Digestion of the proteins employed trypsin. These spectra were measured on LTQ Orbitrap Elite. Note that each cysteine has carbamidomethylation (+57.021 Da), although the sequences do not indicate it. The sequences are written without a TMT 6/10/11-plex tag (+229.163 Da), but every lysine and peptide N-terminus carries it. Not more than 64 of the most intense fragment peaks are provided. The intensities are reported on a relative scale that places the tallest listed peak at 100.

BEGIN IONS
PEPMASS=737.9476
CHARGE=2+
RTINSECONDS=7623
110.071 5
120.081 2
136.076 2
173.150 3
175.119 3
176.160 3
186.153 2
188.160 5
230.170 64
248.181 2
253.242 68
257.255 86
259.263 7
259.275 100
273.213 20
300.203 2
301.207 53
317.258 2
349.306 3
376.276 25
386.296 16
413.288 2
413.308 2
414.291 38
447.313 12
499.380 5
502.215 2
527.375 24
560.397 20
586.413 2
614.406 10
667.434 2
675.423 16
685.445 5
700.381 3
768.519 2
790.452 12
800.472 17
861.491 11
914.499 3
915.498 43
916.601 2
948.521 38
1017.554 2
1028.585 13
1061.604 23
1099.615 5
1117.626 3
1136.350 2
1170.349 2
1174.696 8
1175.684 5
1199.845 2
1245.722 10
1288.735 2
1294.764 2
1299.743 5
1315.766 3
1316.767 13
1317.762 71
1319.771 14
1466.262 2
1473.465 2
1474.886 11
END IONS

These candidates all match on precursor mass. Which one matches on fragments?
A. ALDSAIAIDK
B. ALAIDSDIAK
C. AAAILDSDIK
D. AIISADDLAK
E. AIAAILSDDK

It's D: AIISADDLAK. Looking at matched b and y ions, we get 8 for A, 12 for B, 4 for C, 18 for D and 6 for E.

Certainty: 0.99
Assigned peaks: 230.170: intact tag, 301.207: b1+, 915.498: b7+, 414.291: b2+, 948.521: y7+, 376.276: y1+, 527.375: b3+, 1061.604: y8+, 273.213: a1+, 560.397: y3+, 800.472: b6+, 386.296: a2+, 675.423: y4+, 1028.585: b8+, 447.313: y2+, 790.452: y5+, 1474.886: p+, 861.491: y6+, 614.406: b4+, 1174.696: y9+, 499.380: a3+, 1099.615: b9+, 685.445: b5+, 667.434: b5-H2O+, 586.413: a4+